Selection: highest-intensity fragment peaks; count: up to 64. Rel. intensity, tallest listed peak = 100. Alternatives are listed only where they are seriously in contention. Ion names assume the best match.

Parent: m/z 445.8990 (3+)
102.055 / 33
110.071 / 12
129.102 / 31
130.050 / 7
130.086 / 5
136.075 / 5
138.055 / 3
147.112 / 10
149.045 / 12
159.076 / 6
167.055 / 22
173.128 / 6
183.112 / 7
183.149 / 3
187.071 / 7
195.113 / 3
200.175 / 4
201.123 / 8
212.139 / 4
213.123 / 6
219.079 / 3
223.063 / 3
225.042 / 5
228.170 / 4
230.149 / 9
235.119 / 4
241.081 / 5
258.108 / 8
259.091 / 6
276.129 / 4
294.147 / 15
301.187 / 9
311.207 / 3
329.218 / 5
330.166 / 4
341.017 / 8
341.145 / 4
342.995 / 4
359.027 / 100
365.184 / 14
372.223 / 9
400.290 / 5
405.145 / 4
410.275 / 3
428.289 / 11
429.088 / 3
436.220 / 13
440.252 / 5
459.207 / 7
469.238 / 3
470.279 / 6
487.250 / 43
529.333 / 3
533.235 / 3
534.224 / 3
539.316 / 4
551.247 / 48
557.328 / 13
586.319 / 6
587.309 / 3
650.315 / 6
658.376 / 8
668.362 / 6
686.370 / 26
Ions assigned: 147.112: y1; 294.147: y2; 365.184: y3; 436.220: y4; 551.247: y5; 276.129: y5^2; 650.315: y6; 228.170: b2; 329.218: b3; 428.289: b4; 557.328: b5; 686.370: b6; 129.102: y1-H2O; 130.086: y1-NH3; 230.149: y2-CH4SO; 301.187: y3-CH4SO; 372.223: y4-CH4SO; 487.250: y5-CH4SO; 534.224: y5-NH3; 586.319: y6-CH4SO; 311.207: b3-H2O; 410.275: b4-H2O; 539.316: b5-H2O; 668.362: b6-H2O; 200.175: a2; 400.290: a4; 529.333: a5; 658.376: a6; 258.108: int. N(deam)AA; 330.166: int. TVE; 405.145: int. N(deam)AAM(ox); 459.207: int. TVEE; 102.055: imm. E
Match: KVTVEEVN(deam)AAM(ox)K - 0.99
PTMs: deamidation on N8 and oxidation on M11
Calculated mass: 1334.6752 Da
Matched intensity: 57%
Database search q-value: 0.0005
Observed mass: 1334.675 Da
Residues whose order the peaks leave open: K1-V2

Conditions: The protease here was trypsin. Acquired on Q Exactive Plus with HCD.